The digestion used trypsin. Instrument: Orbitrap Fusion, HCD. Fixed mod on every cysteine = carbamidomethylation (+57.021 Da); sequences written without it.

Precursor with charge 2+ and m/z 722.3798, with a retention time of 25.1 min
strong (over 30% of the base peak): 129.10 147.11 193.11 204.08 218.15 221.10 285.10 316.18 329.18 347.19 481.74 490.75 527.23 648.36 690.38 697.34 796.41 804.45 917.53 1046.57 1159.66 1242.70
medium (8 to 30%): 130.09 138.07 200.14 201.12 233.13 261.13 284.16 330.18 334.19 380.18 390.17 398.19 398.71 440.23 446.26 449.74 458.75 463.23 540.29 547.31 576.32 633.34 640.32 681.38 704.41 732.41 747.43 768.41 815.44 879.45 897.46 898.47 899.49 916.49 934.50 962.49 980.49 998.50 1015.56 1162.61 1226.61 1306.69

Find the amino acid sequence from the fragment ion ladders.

Precursor m/z 722.3798 at 2+ works out to 1442.745 Da neutral mass.

y-ion series, C-terminus onward, starting at 19.018 (water plus a proton):
y1 147.11: +128.09 = K
y2 218.15: +71.04 = A
y3 347.19: +129.04 = E
y4 446.26: +99.07 = V
y5 547.31: +101.05 = T
y6 648.36: +101.05 = T
y7 747.43: +99.07 = V
y8 804.45: +57.02 = G
y9 917.53: +113.08 = L/I
y10 1046.57: +129.04 = E
y11 1159.66: +113.09 = L/I
y12 1306.69: +147.03 = M(+15.99)
What remains between the final y ion and the whole peptide (MH+)? 137.06 = H

For the b series, read from the N-terminus and start from a proton (1.007):
b2 285.10: +284.09 = a gap that could be H + M(+15.99)
b3 398.19: +113.09 = L/I
b4 527.23: +129.04 = E
b5 640.32: +113.09 = L/I
b6 697.34: +57.02 = G
b7 796.41: +99.07 = V
b8 897.46: +101.05 = T
b9 998.50: +101.04 = T
b11 1226.61: +228.11 = a gap that could be D + L/I, or E + V, or M + P
Delta mass, final b ion to full peptide (MH+ minus water): 199.13 = a gap that could be A + K

This spectrum was matched to HM(ox)LELGVTTVEAK, which has a computed mass of 1442.744 Da. The ladders do not distinguish L from I.

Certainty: near certain
What each peak is:
mz,ion
129.10,y1-18
130.09,y1-17
147.11,y1
200.14,y2-18
201.12,y2-17
218.15,y2
221.10,b2-64
233.13,internal M(ox)L-28
261.13,internal M(ox)L
285.10,b2
329.18,y3-18
334.19,b3-64
347.19,y3
380.18,b3-18
390.17,internal M(ox)LE
398.19,b3
398.71,b7(2+)
446.26,y4
463.23,b4-64
490.75,b9-18(2+)
527.23,b4
540.29,b10-18(2+)
547.31,y5
576.32,b5-64
633.34,b6-64
640.32,b5
648.36,y6
690.38,parent-64(2+)
697.34,b6
732.41,b7-64
747.43,y7
768.41,a7
796.41,b7
804.45,y8
879.45,b8-18
897.46,b8
917.53,y9
934.50,b9-64
980.49,b9-18
998.50,b9
1046.57,y10
1159.66,y11
1162.61,b11-64
1226.61,b11
1242.70,y12-64
1306.69,y12